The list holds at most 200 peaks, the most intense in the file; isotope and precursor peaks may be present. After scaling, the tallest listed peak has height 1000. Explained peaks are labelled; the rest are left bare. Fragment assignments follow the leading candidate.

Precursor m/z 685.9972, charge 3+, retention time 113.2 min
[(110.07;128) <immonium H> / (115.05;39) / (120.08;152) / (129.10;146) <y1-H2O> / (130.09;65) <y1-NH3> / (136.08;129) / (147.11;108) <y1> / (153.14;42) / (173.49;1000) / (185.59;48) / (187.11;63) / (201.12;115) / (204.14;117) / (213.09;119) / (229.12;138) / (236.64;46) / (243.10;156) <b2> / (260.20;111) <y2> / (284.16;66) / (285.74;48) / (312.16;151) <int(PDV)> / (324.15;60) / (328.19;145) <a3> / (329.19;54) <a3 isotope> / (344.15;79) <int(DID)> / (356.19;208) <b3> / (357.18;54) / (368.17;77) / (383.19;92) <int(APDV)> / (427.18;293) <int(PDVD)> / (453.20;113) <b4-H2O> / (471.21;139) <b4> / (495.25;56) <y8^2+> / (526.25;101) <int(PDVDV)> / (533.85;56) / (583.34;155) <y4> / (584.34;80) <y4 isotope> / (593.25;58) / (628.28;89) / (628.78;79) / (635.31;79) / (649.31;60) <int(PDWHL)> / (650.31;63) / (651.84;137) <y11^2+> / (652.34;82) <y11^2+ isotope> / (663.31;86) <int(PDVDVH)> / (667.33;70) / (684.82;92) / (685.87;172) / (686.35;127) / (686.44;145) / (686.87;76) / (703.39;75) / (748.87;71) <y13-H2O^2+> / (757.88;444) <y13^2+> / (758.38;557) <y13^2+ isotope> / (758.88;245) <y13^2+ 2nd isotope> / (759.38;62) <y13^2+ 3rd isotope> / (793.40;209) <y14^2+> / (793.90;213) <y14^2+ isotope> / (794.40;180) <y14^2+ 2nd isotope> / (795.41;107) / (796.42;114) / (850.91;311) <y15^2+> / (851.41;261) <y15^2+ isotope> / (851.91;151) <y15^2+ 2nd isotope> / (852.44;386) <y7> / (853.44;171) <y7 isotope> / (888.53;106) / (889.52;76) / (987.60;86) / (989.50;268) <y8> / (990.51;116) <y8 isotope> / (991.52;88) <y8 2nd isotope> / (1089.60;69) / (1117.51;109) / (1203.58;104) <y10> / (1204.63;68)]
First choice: [+27.9949]-VDIDAPDVDVHGPDWHLK
Probability correct: 85%
Close rivals: none found
Mods: formylation on the N-terminus; Chemical formula: C92H134N24O30; Theoretical neutral mass: 2054.9698 Da; Matched intensity: 61%; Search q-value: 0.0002; Organism: Homo sapiens; Order taken from the database: V1-D2, P6-D7, D9-V10, G12-D14, W15-H16

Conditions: The specimen is from Homo sapiens. Conditions of this sample: material: immortalized podocytes, streptavidin pulldown; treatment: BioID bait Cdc42; genotype: wild type. Peptides were generated by digestion with trypsin. What were the spectra measured on? Orbitrap Fusion.